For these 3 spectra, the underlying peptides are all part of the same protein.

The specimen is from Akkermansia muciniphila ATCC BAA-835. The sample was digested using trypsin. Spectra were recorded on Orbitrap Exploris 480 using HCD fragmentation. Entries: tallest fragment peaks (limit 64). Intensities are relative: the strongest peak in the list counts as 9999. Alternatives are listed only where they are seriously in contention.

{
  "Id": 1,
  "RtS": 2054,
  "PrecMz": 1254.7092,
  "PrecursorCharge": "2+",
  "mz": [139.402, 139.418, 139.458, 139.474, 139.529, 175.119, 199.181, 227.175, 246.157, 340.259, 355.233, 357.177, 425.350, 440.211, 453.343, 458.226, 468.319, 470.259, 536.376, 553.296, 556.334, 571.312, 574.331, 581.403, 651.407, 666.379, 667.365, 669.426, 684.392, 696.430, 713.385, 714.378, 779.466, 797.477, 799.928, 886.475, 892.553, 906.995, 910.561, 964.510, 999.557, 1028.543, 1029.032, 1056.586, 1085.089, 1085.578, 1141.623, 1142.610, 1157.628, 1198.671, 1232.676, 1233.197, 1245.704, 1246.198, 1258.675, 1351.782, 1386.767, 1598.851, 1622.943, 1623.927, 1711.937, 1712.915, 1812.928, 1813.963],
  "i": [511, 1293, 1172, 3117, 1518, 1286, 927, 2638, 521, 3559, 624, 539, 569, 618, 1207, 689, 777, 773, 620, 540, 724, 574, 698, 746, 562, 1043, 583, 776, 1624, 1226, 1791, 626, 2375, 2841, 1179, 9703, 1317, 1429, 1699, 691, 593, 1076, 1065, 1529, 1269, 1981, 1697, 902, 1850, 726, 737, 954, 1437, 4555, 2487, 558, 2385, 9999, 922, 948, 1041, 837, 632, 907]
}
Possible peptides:
- ILLLQDTLPDKTTGLPGGTGSAIAR (prob. 99%)
Fragment assignments: y17 = 1598.851 | y10 = 886.475 | precursor-NH3++ = 1246.198 | b3 = 340.259 | b7 = 797.477 | b2 = 227.175 | y14 = 1258.675 | y15 = 1386.767 | b7-H2O = 779.466 | y13 = 1157.628 | b8 = 910.561 | y23++ = 1141.623 | y12 = 1056.586 | precursor-H2O++ = 1245.704 | y19++ = 906.995 | b8-H2O = 892.553 | y1 = 175.119 | y22++ = 1085.089 | b6 = 696.430 | b4 = 453.343 | y17++ = 799.928 | y21++ = 1028.543 | y18 = 1711.937 | a2 = 199.181 | b15 = 1622.943 | int. LLLQ = 468.319 | int. LLQD = 470.259 | b5 = 581.403 | y6 = 574.331 | y20++ = 964.510 | int. LQDT = 458.226 | int. LLQ = 355.233 | y11 = 999.557 | a4 = 425.350 | b12 = 1351.782 | int. LQD = 357.177 | y2 = 246.157

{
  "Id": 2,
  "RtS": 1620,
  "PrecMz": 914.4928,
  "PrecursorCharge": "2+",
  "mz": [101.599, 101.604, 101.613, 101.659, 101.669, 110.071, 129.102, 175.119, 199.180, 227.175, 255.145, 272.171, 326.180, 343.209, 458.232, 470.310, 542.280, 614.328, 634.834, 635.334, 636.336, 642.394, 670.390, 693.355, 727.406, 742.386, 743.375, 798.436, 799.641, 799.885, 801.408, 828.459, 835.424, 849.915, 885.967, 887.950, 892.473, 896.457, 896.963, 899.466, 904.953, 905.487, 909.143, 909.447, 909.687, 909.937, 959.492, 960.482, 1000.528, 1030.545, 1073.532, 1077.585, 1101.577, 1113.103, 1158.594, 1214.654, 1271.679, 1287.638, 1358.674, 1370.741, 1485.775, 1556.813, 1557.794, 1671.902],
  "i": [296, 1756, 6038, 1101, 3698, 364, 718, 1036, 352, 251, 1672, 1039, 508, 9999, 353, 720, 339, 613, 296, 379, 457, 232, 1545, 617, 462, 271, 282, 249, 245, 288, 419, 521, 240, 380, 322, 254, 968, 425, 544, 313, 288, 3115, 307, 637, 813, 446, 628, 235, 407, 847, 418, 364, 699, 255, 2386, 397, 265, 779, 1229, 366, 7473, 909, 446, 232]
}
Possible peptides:
- LLSRAEGAAMTLGVDAPR (prob. 99%)
Fragment assignments: y3 = 343.209 | b15 = 1485.775 | precursor-H2O++ = 905.487 | y12 = 1158.594 | y2-NH3 = 255.145 | b6 = 670.390 | y14 = 1358.674 | y2 = 272.171 | y1 = 175.119 | b16 = 1556.813 | y10 = 1030.545 | y13 = 1287.638 | b4 = 470.310 | b11 = 1101.577 | y9 = 959.492 | y6 = 614.328 | y8 = 828.459 | y3-NH3 = 326.180 | b7 = 727.406 | b13++ = 636.336 | y16++ = 801.408 | b10 = 1000.528 | b12 = 1214.654 | b14 = 1370.741 | y4 = 458.232 | a2 = 199.180 | b11-H2O++ = 542.280 | b13 = 1271.679 | b2 = 227.175 | b8 = 798.436 | a6 = 642.394

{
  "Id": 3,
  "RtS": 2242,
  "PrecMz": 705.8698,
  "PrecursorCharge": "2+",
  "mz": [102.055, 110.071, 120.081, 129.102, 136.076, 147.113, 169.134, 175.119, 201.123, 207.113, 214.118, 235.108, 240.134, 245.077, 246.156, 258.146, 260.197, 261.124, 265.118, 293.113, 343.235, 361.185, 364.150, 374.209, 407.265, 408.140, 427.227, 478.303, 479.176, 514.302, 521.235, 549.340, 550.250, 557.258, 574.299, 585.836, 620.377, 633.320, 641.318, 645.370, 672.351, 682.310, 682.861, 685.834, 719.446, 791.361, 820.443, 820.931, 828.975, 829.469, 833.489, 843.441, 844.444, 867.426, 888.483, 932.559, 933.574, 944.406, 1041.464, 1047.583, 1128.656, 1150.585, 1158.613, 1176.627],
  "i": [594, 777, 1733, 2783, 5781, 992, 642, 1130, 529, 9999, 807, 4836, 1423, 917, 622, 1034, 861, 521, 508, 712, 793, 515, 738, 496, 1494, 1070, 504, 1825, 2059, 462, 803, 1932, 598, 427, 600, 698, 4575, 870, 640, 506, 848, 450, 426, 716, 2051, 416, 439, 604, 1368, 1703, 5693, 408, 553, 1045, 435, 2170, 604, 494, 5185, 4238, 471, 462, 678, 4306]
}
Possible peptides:
- AYEDVNVAAAFLK (prob. 99%)
Fragment assignments: a2 = 207.113 | imm. Y = 136.076 | y8 = 833.489 | b2 = 235.108 | y6 = 620.377 | y11 = 1176.627 | y10 = 1047.583 | y1-H2O = 129.102 | y9 = 932.559 | b4 = 479.176 | y7 = 719.446 | y5 = 549.340 | y4 = 478.303 | imm. F = 120.081 | y3 = 407.265 | int. YED = 408.140 | y1 = 147.113 | int. ED = 245.077 | y2 = 260.197 | int. VN = 214.118 | b3 = 364.150 | int. YE = 293.113 | y11-H2O = 1158.613 | imm. E = 102.055 | int. AAAF = 361.185 | int. YE-CO = 265.118 | b7 = 791.361

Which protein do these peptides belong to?
Uncharacterized protein (Amuc_1717, B2UMH9).

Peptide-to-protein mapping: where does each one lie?
ILLLQDTLPDKTTGLPGGTGSAIAR (233-257), LLSRAEGAAMTLGVDAPR (341-358), AYEDVNVAAAFLK (389-401).

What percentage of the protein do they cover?
11% (56 of 530 residues).